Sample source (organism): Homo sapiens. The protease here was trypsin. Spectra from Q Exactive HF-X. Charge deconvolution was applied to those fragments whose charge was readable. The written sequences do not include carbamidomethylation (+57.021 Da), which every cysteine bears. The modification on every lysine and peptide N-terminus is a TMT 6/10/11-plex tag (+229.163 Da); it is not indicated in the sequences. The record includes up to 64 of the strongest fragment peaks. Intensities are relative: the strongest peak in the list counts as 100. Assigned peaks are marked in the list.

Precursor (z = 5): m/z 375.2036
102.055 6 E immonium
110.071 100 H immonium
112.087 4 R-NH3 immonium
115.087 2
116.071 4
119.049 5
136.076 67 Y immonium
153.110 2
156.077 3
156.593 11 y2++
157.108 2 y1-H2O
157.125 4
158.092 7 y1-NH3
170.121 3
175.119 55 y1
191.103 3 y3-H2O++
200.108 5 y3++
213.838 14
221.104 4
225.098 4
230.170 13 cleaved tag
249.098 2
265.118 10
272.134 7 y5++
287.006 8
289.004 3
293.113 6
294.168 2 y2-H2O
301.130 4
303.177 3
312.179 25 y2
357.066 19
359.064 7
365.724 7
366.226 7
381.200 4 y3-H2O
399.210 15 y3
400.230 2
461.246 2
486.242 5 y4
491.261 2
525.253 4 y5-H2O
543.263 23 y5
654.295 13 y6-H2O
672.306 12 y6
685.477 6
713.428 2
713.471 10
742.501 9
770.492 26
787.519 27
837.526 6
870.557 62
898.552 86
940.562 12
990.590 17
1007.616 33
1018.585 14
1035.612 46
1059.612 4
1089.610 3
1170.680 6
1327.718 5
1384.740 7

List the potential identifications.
{"AGKGQHYEGSSHR": "99%"}

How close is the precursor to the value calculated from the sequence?
The calculated m/z is 375.2034, so the error is +0.7 ppm.

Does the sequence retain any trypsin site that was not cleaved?
It contains 1, located after K3.

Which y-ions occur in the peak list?
y1, y2, y3, y4, y5 and y6.

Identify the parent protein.
Cornulin (CRNN, Q9UBG3), residues 126 to 138.